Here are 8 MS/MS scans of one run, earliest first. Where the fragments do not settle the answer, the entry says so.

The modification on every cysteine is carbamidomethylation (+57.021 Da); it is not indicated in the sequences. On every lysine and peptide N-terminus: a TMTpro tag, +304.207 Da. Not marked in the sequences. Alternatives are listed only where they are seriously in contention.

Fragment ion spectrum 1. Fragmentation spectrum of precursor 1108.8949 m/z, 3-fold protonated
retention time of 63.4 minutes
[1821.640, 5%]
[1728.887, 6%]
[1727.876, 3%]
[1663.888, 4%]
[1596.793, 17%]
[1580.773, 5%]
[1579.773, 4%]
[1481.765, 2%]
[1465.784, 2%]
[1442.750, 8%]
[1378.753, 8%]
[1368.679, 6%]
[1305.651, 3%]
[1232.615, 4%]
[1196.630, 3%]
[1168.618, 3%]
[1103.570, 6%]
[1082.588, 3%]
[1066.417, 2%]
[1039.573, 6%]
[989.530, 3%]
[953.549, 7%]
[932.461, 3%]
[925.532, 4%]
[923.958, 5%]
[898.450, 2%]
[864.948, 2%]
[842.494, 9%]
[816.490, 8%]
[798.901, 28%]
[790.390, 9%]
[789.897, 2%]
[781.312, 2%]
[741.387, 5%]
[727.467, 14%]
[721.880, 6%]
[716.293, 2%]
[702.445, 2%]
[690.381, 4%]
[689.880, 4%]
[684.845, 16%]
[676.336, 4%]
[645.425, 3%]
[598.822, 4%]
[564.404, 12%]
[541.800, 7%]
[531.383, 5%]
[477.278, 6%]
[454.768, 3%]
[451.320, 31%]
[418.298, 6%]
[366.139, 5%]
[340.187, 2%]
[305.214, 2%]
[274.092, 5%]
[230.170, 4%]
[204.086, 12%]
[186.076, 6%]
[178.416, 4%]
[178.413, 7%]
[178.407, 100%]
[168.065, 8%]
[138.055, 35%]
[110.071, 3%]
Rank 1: LLNGNHENGDLDPTSPLENM[+15.9949]DYIK picked at isotope +1, 0.99
Explained peaks:
[1821.640, 5%] ?
[1728.887, 6%] y12 13C
[1727.876, 3%] y12
[1663.888, 4%] y12-CH4SO
[1596.793, 17%] b12
[1580.773, 5%] b12-NH3 13C
[1579.773, 4%] b12-NH3
[1481.765, 2%] b11
[1465.784, 2%] y10-CH4SO
[1442.750, 8%] y9
[1378.753, 8%] y9-CH4SO
[1368.679, 6%] b10
[1305.651, 3%] ?
[1232.615, 4%] y7
[1196.630, 3%] b8
[1168.618, 3%] y7-CH4SO
[1103.570, 6%] y6
[1082.588, 3%] b7
[1066.417, 2%] ?
[1039.573, 6%] y6-CH4SO
[989.530, 3%] y5
[953.549, 7%] b6
[932.461, 3%] b15-H2O^2
[925.532, 4%] y5-CH4SO
[923.958, 5%] ?
[898.450, 2%] ?
[864.948, 2%] ?
[842.494, 9%] y4
[816.490, 8%] b5
[798.901, 28%] b12^2
[790.390, 9%] b12-NH3^2
[789.897, 2%] b12-H2O^2
[781.312, 2%] ?
[741.387, 5%] b11^2
[727.467, 14%] y3
[721.880, 6%] y9^2
[716.293, 2%] PLENM[+15.9949]D internal
[702.445, 2%] b4
[690.381, 4%] y9-CH4SO^2 13C
[689.880, 4%] y9-CH4SO^2
[684.845, 16%] b10^2
[676.336, 4%] b10-NH3^2
[645.425, 3%] b3
[598.822, 4%] b8^2
[564.404, 12%] y2
[541.800, 7%] b7^2
[531.383, 5%] b2
[477.278, 6%] b6^2
[454.768, 3%] ?
[451.320, 31%] y1
[418.298, 6%] b1
[366.139, 5%] ?
[340.187, 2%] PLE internal
[305.214, 2%] whole tag
[274.092, 5%] ?
[230.170, 4%] ?
[204.086, 12%] ?
[186.076, 6%] ?
[178.416, 4%] ?
[178.413, 7%] ?
[178.407, 100%] ?
[168.065, 8%] ?
[138.055, 35%] ?
[110.071, 3%] Imm-H

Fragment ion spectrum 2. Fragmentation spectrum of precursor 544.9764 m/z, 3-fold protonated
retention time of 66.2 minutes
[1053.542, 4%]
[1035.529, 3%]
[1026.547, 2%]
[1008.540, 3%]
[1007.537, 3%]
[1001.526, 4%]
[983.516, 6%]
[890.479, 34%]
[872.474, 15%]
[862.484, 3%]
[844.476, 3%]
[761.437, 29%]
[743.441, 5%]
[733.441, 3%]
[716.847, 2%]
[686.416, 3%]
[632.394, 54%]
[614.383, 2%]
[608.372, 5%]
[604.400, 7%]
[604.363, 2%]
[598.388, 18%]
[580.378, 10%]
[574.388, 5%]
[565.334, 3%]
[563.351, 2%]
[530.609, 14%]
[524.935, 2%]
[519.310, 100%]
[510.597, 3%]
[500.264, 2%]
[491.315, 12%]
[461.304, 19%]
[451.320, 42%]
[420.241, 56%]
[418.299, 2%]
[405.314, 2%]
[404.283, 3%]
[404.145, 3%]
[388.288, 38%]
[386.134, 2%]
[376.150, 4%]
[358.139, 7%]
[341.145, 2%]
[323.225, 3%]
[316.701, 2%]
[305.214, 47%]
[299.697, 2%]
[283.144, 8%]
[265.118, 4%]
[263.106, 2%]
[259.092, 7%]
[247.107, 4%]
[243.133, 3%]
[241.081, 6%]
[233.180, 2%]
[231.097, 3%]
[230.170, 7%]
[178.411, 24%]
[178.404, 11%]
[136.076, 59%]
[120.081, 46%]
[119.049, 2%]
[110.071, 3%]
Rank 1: unidentified

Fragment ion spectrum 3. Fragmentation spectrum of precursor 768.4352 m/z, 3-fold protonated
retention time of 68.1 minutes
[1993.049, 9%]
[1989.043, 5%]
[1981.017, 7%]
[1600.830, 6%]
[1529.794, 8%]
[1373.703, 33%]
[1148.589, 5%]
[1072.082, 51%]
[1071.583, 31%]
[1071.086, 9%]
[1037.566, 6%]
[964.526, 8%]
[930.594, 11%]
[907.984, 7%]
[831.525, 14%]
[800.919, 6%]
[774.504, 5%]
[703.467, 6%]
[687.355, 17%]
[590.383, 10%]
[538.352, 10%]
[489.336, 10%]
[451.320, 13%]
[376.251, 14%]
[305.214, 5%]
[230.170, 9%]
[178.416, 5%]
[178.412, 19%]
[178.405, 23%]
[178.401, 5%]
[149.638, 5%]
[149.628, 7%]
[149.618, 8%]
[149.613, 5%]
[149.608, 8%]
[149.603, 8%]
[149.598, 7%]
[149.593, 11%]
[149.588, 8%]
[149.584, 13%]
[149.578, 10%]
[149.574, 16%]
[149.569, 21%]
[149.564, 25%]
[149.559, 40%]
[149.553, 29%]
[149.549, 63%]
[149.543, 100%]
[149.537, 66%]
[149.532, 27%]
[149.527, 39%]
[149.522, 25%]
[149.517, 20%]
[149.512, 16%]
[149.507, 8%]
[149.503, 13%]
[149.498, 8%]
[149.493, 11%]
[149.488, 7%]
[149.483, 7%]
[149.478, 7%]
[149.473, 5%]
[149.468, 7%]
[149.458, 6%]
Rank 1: AITIAGVPQSVTECVK and a sodium ion in place of a proton (+21.982 Da), position not fixed by the fragments, 0.90
Explained peaks:
[1993.049, 9%] ?
[1989.043, 5%] ?
[1981.017, 7%] ?
[1600.830, 6%] y12
[1529.794, 8%] y11
[1373.703, 33%] y9
[1148.589, 5%] y7
[1072.082, 51%] ?
[1071.583, 31%] ?
[1071.086, 9%] ?
[1037.566, 6%] ?
[964.526, 8%] y15^2
[930.594, 11%] b7
[907.984, 7%] y14^2
[831.525, 14%] b6
[800.919, 6%] y12^2
[774.504, 5%] b5
[703.467, 6%] b4
[687.355, 17%] y9^2
[590.383, 10%] b3
[538.352, 10%] ?
[489.336, 10%] b2
[451.320, 13%] y1
[376.251, 14%] b1
[305.214, 5%] whole tag
[230.170, 9%] ?
[178.416, 5%] ?
[178.412, 19%] ?
[178.405, 23%] ?
[178.401, 5%] ?
[149.638, 5%] ?
[149.628, 7%] ?
[149.618, 8%] ?
[149.613, 5%] ?
[149.608, 8%] ?
[149.603, 8%] ?
[149.598, 7%] ?
[149.593, 11%] ?
[149.588, 8%] ?
[149.584, 13%] ?
[149.578, 10%] ?
[149.574, 16%] ?
[149.569, 21%] ?
[149.564, 25%] ?
[149.559, 40%] ?
[149.553, 29%] ?
[149.549, 63%] ?
[149.543, 100%] ?
[149.537, 66%] ?
[149.532, 27%] ?
[149.527, 39%] ?
[149.522, 25%] ?
[149.517, 20%] ?
[149.512, 16%] ?
[149.507, 8%] ?
[149.503, 13%] ?
[149.498, 8%] ?
[149.493, 11%] ?
[149.488, 7%] ?
[149.483, 7%] ?
[149.478, 7%] ?
[149.473, 5%] ?
[149.468, 7%] ?
[149.458, 6%] ?

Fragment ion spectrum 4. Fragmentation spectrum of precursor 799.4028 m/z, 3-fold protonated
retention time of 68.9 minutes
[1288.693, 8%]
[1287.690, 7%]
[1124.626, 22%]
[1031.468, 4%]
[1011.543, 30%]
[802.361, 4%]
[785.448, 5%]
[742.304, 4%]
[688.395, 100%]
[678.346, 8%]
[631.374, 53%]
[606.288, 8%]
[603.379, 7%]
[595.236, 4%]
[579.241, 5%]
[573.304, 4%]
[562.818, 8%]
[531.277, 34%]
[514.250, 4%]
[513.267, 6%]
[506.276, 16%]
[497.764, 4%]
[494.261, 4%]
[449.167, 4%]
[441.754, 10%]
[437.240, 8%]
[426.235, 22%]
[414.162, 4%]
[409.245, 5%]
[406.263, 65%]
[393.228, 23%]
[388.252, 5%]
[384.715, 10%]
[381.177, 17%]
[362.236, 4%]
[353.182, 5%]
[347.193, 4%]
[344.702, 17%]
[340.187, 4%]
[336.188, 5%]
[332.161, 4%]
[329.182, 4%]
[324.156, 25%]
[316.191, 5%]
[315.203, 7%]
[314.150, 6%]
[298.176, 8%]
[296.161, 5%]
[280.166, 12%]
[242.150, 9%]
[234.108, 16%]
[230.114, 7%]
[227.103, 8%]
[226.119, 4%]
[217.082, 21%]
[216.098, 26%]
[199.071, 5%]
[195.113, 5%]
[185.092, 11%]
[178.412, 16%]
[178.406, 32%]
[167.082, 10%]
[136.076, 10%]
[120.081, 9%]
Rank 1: TPQGPPEIYSDTQFPSLQS, 0.99
Explained peaks:
[1288.693, 8%] b9 13C
[1287.690, 7%] b9
[1124.626, 22%] b8
[1031.468, 4%] ?
[1011.543, 30%] b7
[802.361, 4%] ?
[785.448, 5%] b5
[742.304, 4%] ?
[688.395, 100%] b4
[678.346, 8%] y6
[631.374, 53%] b3
[606.288, 8%] PQGPPE internal
[603.379, 7%] a3
[595.236, 4%] ?
[579.241, 5%] ?
[573.304, 4%] ?
[562.818, 8%] ?
[531.277, 34%] y5
[514.250, 4%] y5-NH3
[513.267, 6%] y5-H2O
[506.276, 16%] ?
[497.764, 4%] ?
[494.261, 4%] ?
[449.167, 4%] ?
[441.754, 10%] ?
[437.240, 8%] PPEI internal
[426.235, 22%] PSLQ internal
[414.162, 4%] ?
[409.245, 5%] ?
[406.263, 65%] b1
[393.228, 23%] ?
[388.252, 5%] ?
[384.715, 10%] ?
[381.177, 17%] GPPE internal
[362.236, 4%] ?
[353.182, 5%] ?
[347.193, 4%] y3
[344.702, 17%] ?
[340.187, 4%] PEI internal
[336.188, 5%] ?
[332.161, 4%] FPS internal
[329.182, 4%] y3-H2O
[324.156, 25%] PPE internal
[316.191, 5%] ?
[315.203, 7%] ?
[314.150, 6%] FPS-H2O internal
[298.176, 8%] PSL internal
[296.161, 5%] ?
[280.166, 12%] PSL-H2O internal
[242.150, 9%] LQ internal
[234.108, 16%] y2
[230.114, 7%] TQ internal
[227.103, 8%] PE internal
[226.119, 4%] PQ internal
[217.082, 21%] y2-NH3
[216.098, 26%] y2-H2O
[199.071, 5%] ?
[195.113, 5%] PP internal
[185.092, 11%] PS internal
[178.412, 16%] ?
[178.406, 32%] ?
[167.082, 10%] PS-H2O internal
[136.076, 10%] Imm-Y
[120.081, 9%] Imm-F

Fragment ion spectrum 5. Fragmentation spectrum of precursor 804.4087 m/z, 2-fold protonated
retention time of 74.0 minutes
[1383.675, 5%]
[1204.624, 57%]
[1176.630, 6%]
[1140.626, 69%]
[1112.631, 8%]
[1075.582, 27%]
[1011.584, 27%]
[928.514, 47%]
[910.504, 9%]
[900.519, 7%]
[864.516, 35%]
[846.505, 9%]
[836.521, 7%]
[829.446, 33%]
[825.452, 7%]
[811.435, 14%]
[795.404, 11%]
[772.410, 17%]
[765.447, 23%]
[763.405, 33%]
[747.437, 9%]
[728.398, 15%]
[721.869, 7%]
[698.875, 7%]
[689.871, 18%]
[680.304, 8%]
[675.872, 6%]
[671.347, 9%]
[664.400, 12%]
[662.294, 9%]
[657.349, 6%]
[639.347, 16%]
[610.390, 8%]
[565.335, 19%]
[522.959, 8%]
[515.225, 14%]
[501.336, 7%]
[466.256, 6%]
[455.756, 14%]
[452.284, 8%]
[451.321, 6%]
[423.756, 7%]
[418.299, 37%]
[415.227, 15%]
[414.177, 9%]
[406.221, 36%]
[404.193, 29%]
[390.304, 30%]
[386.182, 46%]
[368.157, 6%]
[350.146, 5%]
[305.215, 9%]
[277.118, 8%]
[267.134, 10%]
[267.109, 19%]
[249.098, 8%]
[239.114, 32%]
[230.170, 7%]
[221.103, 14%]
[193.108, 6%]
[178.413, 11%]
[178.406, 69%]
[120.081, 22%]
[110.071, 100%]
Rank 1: IM[+15.9949]YTVFEHTF, 0.99
Explained peaks:
[1383.675, 5%] ?
[1204.624, 57%] b7
[1176.630, 6%] a7
[1140.626, 69%] b7-CH4SO
[1112.631, 8%] ?
[1075.582, 27%] b6
[1011.584, 27%] b6-CH4SO
[928.514, 47%] b5
[910.504, 9%] b5-H2O
[900.519, 7%] a5
[864.516, 35%] b5-CH4SO
[846.505, 9%] ?
[836.521, 7%] ?
[829.446, 33%] b4
[825.452, 7%] ?
[811.435, 14%] b4-H2O
[795.404, 11%] prec-H2O^2
[772.410, 17%] prec-CH4SO^2
[765.447, 23%] b4-CH4SO
[763.405, 33%] ?
[747.437, 9%] ?
[728.398, 15%] b3
[721.869, 7%] b9^2
[698.875, 7%] ?
[689.871, 18%] ?
[680.304, 8%] y5
[675.872, 6%] ?
[671.347, 9%] b8^2
[664.400, 12%] b3-CH4SO
[662.294, 9%] y5-H2O
[657.349, 6%] ?
[639.347, 16%] ?
[610.390, 8%] ?
[565.335, 19%] b2
[522.959, 8%] ?
[515.225, 14%] y4-H2O
[501.336, 7%] b2-CH4SO
[466.256, 6%] ?
[455.756, 14%] ?
[452.284, 8%] ?
[451.321, 6%] ?
[423.756, 7%] ?
[418.299, 37%] b1
[415.227, 15%] ?
[414.177, 9%] FEH internal
[406.221, 36%] ?
[404.193, 29%] y3
[390.304, 30%] a1
[386.182, 46%] y3-H2O
[368.157, 6%] EHT internal
[350.146, 5%] EHT-H2O internal
[305.215, 9%] whole tag
[277.118, 8%] FE internal
[267.134, 10%] y2
[267.109, 19%] EH internal
[249.098, 8%] EH-H2O internal
[239.114, 32%] HT internal
[230.170, 7%] ?
[221.103, 14%] HT-H2O internal
[193.108, 6%] ?
[178.413, 11%] ?
[178.406, 69%] ?
[120.081, 22%] Imm-F
[110.071, 100%] Imm-H

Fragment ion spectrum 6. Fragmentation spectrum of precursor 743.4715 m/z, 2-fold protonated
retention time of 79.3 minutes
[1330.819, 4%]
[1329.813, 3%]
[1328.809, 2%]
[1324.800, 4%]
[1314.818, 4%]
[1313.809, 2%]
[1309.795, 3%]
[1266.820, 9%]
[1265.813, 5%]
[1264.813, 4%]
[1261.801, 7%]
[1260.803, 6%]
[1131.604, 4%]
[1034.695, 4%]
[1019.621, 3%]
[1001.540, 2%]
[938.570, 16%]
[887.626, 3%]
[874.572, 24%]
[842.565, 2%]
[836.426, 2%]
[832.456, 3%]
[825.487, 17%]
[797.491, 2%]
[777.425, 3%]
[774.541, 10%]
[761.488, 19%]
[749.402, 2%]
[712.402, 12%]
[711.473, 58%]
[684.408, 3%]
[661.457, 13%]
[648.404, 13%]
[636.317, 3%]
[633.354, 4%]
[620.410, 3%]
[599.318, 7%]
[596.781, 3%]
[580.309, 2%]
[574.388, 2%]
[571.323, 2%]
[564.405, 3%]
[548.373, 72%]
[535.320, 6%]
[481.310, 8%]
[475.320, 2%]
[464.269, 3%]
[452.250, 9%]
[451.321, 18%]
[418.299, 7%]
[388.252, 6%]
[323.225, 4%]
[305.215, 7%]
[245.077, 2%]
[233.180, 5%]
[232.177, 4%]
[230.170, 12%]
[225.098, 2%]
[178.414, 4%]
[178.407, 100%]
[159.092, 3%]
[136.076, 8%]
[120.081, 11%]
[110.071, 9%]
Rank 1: M[+15.9949]FILLPK, 0.99
Explained peaks:
[1330.819, 4%] ?
[1329.813, 3%] ?
[1328.809, 2%] ?
[1324.800, 4%] ?
[1314.818, 4%] ?
[1313.809, 2%] ?
[1309.795, 3%] ?
[1266.820, 9%] ?
[1265.813, 5%] ?
[1264.813, 4%] ?
[1261.801, 7%] ?
[1260.803, 6%] ?
[1131.604, 4%] ?
[1034.695, 4%] y6
[1019.621, 3%] ?
[1001.540, 2%] ?
[938.570, 16%] b5
[887.626, 3%] y5
[874.572, 24%] b5-CH4SO
[842.565, 2%] ?
[836.426, 2%] ?
[832.456, 3%] ?
[825.487, 17%] b4
[797.491, 2%] a4
[777.425, 3%] ?
[774.541, 10%] y4
[761.488, 19%] b4-CH4SO
[749.402, 2%] ?
[712.402, 12%] b3
[711.473, 58%] prec-CH4SO^2
[684.408, 3%] a3
[661.457, 13%] y3
[648.404, 13%] b3-CH4SO
[636.317, 3%] ?
[633.354, 4%] ?
[620.410, 3%] ?
[599.318, 7%] b2
[596.781, 3%] ?
[580.309, 2%] ?
[574.388, 2%] ?
[571.323, 2%] a2
[564.405, 3%] ?
[548.373, 72%] y2
[535.320, 6%] b2-CH4SO
[481.310, 8%] ?
[475.320, 2%] ?
[464.269, 3%] ?
[452.250, 9%] b1
[451.321, 18%] y1
[418.299, 7%] ?
[388.252, 6%] ?
[323.225, 4%] ?
[305.215, 7%] whole tag
[245.077, 2%] ?
[233.180, 5%] ?
[232.177, 4%] ?
[230.170, 12%] ?
[225.098, 2%] ?
[178.414, 4%] ?
[178.407, 100%] ?
[159.092, 3%] ?
[136.076, 8%] ?
[120.081, 11%] Imm-F
[110.071, 9%] ?

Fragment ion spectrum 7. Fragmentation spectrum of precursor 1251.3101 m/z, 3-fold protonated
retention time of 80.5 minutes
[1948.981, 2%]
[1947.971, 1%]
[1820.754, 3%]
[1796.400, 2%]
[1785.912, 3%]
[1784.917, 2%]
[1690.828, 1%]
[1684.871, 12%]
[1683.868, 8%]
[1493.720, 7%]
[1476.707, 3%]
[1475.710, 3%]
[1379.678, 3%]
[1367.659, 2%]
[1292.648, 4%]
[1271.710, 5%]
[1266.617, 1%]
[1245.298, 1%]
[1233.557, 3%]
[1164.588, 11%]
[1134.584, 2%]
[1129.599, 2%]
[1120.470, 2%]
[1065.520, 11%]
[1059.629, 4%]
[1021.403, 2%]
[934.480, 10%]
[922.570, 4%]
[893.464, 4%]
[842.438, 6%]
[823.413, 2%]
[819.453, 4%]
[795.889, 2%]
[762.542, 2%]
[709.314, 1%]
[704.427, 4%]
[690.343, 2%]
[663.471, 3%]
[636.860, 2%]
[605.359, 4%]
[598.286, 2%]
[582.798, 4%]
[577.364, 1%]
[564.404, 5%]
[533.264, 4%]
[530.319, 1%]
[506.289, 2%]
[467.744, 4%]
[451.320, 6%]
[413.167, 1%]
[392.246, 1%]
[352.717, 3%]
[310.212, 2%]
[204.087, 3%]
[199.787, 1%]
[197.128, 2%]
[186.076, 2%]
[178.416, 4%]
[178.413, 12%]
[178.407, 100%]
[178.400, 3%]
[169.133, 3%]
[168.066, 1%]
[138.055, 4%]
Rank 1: SNVVDDMVQSNPVLYTPGEEPDHCVVIK picked at isotope +2, 0.99
Explained peaks:
[1948.981, 2%] b15-NH3
[1947.971, 1%] y14
[1820.754, 3%] ?
[1796.400, 2%] ?
[1785.912, 3%] b14-NH3
[1784.917, 2%] y13
[1690.828, 1%] ?
[1684.871, 12%] y12 13C
[1683.868, 8%] y12
[1493.720, 7%] b11
[1476.707, 3%] b11-NH3
[1475.710, 3%] b11-H2O
[1379.678, 3%] b10
[1367.659, 2%] ?
[1292.648, 4%] b9
[1271.710, 5%] y8
[1266.617, 1%] ?
[1245.298, 1%] ?
[1233.557, 3%] ?
[1164.588, 11%] b8
[1134.584, 2%] ?
[1129.599, 2%] ?
[1120.470, 2%] ?
[1065.520, 11%] b7
[1059.629, 4%] y6
[1021.403, 2%] ?
[934.480, 10%] b6
[922.570, 4%] y5
[893.464, 4%] ?
[842.438, 6%] y12^2
[823.413, 2%] ?
[819.453, 4%] b5
[795.889, 2%] ?
[762.542, 2%] y4
[709.314, 1%] ?
[704.427, 4%] b4
[690.343, 2%] ?
[663.471, 3%] y3
[636.860, 2%] ?
[605.359, 4%] b3
[598.286, 2%] ?
[582.798, 4%] ?
[577.364, 1%] a3
[564.404, 5%] y2
[533.264, 4%] ?
[530.319, 1%] y6^2
[506.289, 2%] b2
[467.744, 4%] ?
[451.320, 6%] y1
[413.167, 1%] PGEE internal
[392.246, 1%] b1
[352.717, 3%] ?
[310.212, 2%] PVL internal
[204.087, 3%] ?
[199.787, 1%] ?
[197.128, 2%] ?
[186.076, 2%] ?
[178.416, 4%] ?
[178.413, 12%] ?
[178.407, 100%] ?
[178.400, 3%] ?
[169.133, 3%] ?
[168.066, 1%] ?
[138.055, 4%] ?

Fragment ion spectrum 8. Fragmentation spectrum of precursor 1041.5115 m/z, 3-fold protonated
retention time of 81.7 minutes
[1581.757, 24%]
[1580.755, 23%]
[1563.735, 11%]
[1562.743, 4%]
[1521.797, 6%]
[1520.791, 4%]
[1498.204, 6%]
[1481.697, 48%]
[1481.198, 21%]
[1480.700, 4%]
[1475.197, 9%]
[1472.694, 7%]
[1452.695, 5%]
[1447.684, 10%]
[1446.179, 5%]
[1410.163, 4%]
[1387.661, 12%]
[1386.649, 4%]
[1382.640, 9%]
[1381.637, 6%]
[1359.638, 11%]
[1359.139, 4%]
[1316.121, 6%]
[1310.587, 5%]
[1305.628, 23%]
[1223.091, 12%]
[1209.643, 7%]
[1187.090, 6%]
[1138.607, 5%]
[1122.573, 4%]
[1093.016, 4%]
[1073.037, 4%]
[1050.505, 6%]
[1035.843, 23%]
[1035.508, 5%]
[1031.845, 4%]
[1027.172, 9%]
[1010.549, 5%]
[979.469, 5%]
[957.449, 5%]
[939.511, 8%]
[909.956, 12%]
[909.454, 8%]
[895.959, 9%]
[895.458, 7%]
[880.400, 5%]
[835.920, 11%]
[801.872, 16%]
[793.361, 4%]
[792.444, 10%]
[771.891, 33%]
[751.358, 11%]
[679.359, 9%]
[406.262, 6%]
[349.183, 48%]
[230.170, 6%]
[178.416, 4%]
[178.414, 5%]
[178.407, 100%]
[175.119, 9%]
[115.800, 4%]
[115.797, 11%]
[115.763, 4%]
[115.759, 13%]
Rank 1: TSGELFAQAPVDQFPGTAVESVTDSSR and a sodium ion in place of a proton (+21.982 Da), position not fixed by the fragments, 0.90
Explained peaks:
[1581.757, 24%] y15 13C
[1580.755, 23%] y15
[1563.735, 11%] y15-NH3
[1562.743, 4%] y15-H2O
[1521.797, 6%] ?
[1520.791, 4%] ?
[1498.204, 6%] ?
[1481.697, 48%] ?
[1481.198, 21%] ?
[1480.700, 4%] ?
[1475.197, 9%] ?
[1472.694, 7%] ?
[1452.695, 5%] y14
[1447.684, 10%] ?
[1446.179, 5%] ?
[1410.163, 4%] ?
[1387.661, 12%] ?
[1386.649, 4%] ?
[1382.640, 9%] ?
[1381.637, 6%] ?
[1359.638, 11%] y26^2 13C
[1359.139, 4%] y26^2
[1316.121, 6%] ?
[1310.587, 5%] ?
[1305.628, 23%] y13
[1223.091, 12%] ?
[1209.643, 7%] b9
[1187.090, 6%] ?
[1138.607, 5%] b8
[1122.573, 4%] ?
[1093.016, 4%] ?
[1073.037, 4%] ?
[1050.505, 6%] y10
[1035.843, 23%] prec-NH3^3
[1035.508, 5%] prec-H2O^3
[1031.845, 4%] ?
[1027.172, 9%] ?
[1010.549, 5%] b7
[979.469, 5%] y9
[957.449, 5%] y18^2
[939.511, 8%] b6
[909.956, 12%] ?
[909.454, 8%] ?
[895.959, 9%] ?
[895.458, 7%] ?
[880.400, 5%] y8
[835.920, 11%] ?
[801.872, 16%] ?
[793.361, 4%] ?
[792.444, 10%] b5
[771.891, 33%] ?
[751.358, 11%] y7
[679.359, 9%] b4
[406.262, 6%] b1
[349.183, 48%] y3
[230.170, 6%] ?
[178.416, 4%] ?
[178.414, 5%] ?
[178.407, 100%] ?
[175.119, 9%] y1
[115.800, 4%] ?
[115.797, 11%] ?
[115.763, 4%] ?
[115.759, 13%] ?

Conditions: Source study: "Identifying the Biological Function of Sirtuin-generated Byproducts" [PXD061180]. Source organism: Homo sapiens. Sample conditions: strain: HCT116; material: cell lysate; extract: soluble fraction after 48-58 °C heat gradient; multiplexed treatments: water control, O-acetyl-ADP-ribose, ADP-ribose, nicotinamide, NAD, AMP (1 mM each). Enzymatic digestion was performed using trypsin. Instrument: Orbitrap Fusion Lumos (fragmentation by HCD).